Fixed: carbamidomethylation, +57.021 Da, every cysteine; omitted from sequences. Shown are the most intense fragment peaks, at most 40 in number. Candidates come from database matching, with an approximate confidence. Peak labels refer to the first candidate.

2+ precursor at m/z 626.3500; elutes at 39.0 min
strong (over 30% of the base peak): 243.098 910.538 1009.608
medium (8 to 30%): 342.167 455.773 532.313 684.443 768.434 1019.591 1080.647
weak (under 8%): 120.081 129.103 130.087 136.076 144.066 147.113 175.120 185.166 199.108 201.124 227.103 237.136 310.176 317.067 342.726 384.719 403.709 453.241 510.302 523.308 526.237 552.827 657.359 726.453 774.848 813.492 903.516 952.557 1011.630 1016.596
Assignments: y1 +R (175.120); y6 (684.443); y6++ (342.726); y7 +E (813.492); y8 +P (910.538); y8++ (455.773); y9 +V (1009.608); y10 +A (1080.647); b2 +(+42.01)-EA (243.098); b3 +V (342.167); y10-NH3++ (532.313); a1 (144.066); internal PE-CO (199.108); internal LS (201.124); internal PE (227.103)
Match: (+42.01)-EAVPEPVLLSR - 0.99
Molecular formula: C56H94N14O18; Calculated monoisotopic mass: 1250.6871 Da; Error: -1.3 ppm; Bonds covered: 6 of 10; Neutral mass: 1250.685 Da

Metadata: The sample was taken from Homo sapiens. Cleavage enzyme: trypsin. Fragmentation by HCD.